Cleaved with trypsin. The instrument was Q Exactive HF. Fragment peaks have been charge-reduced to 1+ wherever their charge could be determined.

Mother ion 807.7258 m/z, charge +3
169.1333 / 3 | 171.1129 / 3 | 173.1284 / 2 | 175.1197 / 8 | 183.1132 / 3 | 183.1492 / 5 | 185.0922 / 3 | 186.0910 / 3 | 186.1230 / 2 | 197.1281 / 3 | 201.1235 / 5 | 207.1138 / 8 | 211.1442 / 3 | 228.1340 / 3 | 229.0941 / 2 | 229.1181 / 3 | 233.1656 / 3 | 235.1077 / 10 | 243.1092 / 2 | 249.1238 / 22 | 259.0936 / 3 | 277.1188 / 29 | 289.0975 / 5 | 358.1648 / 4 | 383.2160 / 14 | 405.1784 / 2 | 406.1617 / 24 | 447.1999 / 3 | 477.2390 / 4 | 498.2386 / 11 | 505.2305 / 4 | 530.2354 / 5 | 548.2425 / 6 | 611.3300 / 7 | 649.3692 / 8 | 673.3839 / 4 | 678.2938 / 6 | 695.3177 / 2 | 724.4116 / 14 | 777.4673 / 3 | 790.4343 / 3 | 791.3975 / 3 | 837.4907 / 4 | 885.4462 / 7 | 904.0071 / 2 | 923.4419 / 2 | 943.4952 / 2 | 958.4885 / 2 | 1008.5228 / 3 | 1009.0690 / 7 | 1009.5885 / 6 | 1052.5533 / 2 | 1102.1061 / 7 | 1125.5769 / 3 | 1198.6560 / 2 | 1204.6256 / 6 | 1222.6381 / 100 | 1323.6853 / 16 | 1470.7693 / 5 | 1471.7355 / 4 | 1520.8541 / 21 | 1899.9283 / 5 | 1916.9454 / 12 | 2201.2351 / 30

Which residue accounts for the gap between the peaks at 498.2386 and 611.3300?
Spacing 113.0914 -> leucine or isoleucine (L/I), residue mass 113.0841.

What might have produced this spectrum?
FEEVFGNQFTPC[+57.0215]QLLLDHAR [confident]

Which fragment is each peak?
y1: 175.1197
EV-CO internal: 201.1235
EV internal: 229.1181
NQ internal: 243.1092
a2: 249.1238
EE internal: 259.0936
b2: 277.1188
C[+57.0215]Q internal: 289.0975
y3: 383.2160
b3: 406.1617
FGNQ internal: 447.1999
a4: 477.2390
y4: 498.2386
b4: 505.2305
y5: 611.3300
y6: 724.4116
y13-NH3++: 791.3975
y7: 837.4907
y15++: 885.4462
y17++: 1008.5228
y9: 1125.5769
y10-H2O: 1204.6256
y10: 1222.6381
y11: 1323.6853
y12: 1470.7693
y16-NH3: 1899.9283
y16: 1916.9454

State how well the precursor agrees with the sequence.
Error -1.1 ppm vs. calculated m/z 807.7267.

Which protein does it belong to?
Trifunctional enzyme subunit alpha, mitochondrial (hadhab, A3KMH5), residues 736 to 755.

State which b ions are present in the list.
b2, b3 and b4.

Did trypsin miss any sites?
No missed cleavages.